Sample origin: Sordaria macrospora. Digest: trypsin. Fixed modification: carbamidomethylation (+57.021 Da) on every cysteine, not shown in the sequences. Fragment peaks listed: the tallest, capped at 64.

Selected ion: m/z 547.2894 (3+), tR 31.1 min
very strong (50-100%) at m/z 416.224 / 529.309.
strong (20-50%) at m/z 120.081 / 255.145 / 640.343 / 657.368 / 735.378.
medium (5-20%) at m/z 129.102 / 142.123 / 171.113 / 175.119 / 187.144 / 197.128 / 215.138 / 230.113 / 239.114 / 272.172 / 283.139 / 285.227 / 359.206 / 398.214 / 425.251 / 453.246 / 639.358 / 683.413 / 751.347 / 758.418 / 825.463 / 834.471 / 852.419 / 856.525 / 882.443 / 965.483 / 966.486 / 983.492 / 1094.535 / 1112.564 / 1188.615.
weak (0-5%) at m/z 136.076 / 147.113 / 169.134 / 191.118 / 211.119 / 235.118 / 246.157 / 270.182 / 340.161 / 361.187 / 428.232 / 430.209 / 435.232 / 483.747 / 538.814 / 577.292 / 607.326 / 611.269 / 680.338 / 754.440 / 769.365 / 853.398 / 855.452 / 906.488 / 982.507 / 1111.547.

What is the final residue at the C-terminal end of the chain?
Arginine (R).

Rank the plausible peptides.
LTTHPGQFTQLGSPR, probability 0.99

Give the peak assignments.
  416.224 y4
  529.309 y5
  657.368 y6
  120.081 immonium F
  735.378 b7
  255.145 y2-NH3
  640.343 y6-NH3
  882.443 b8
  453.246 b4
  239.114 int. TH
  758.418 y7
  398.214 y4-H2O
  639.358 y6-H2O
  175.119 y1
  171.113 int. LG
  187.144 a2
  283.139 int. PGQ
  272.172 y2
  966.486 b9-H2O isotope
  965.483 b9-H2O
  197.128 b2-H2O
  215.138 b2
  230.113 int. TQ
  359.206 y3
  425.251 a4
  983.492 b9
  1094.535 b10-NH3
  435.232 b4-H2O
  430.209 int. PGQF
  1111.547 b10
  211.119 int. TH-CO
  340.161 int. TTH
  235.118 int. HP
  607.326 b6

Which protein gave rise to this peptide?
UV-damage endonuclease (SMACR_07944, A0A8S8ZMR9), residues 393 to 407.

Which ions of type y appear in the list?
y1, y2, y3, y4, y5, y6 and y7.

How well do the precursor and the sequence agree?
Error in ppm: -0.9 (calculated m/z 547.2899).